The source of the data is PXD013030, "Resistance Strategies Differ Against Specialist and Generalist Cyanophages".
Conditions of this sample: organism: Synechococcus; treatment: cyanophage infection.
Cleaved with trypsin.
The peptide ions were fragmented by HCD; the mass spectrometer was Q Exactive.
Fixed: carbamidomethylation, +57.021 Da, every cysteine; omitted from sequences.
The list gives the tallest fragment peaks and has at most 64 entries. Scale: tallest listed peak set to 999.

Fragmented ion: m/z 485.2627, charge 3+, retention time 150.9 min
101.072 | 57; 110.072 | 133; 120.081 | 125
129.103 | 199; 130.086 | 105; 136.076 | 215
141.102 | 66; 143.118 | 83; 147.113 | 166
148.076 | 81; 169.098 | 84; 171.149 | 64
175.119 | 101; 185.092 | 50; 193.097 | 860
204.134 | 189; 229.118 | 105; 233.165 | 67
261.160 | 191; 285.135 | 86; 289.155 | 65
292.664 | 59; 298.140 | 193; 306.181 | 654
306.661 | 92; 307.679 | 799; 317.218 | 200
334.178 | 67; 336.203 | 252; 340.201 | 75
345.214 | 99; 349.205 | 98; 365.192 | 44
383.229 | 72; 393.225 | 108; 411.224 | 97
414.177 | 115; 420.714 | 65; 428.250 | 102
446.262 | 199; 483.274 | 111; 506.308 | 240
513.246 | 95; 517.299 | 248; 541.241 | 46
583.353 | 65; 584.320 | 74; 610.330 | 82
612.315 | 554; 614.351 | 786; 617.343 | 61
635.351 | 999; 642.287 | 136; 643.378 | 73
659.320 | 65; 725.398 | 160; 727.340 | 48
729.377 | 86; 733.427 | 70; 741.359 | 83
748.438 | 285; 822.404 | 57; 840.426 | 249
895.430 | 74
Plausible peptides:
1. VVHFEIDPAEIGK [99%]
PTMs: none | Calculated mass: 1452.7613 Da | Bonds covered: 10 of 12 | Observed mass: 1452.766 Da | Stretches of unproven order: V1-H3
Peaks accounted for: y1 at 147.113 | y2 at 204.134 | y3 at 317.218 | y4 at 446.262 | y5 at 517.299 | y6 at 614.351 | y6(2+) at 307.679 | y7 at 729.377 | y7(2+) at 365.192 | b3 at 336.203 | b4 at 483.274 | b5 at 612.315 | b5(2+) at 306.661 | b6 at 725.398 | b7 at 840.426 | b7(2+) at 420.714 | y1-H2O at 129.103 | y1-NH3 at 130.086 | y4-H2O at 428.250 | a2 at 171.149 | a5 at 584.320 | internal-PA-CO at 141.102 | internal-PA at 169.098 | internal-ID at 229.118 | internal-HF at 285.135 | internal-PAE at 298.140 | internal-PAEI at 411.224 | internal-HFE at 414.177 | internal-VHFE at 513.246 | imm. H at 110.072 | imm. F at 120.081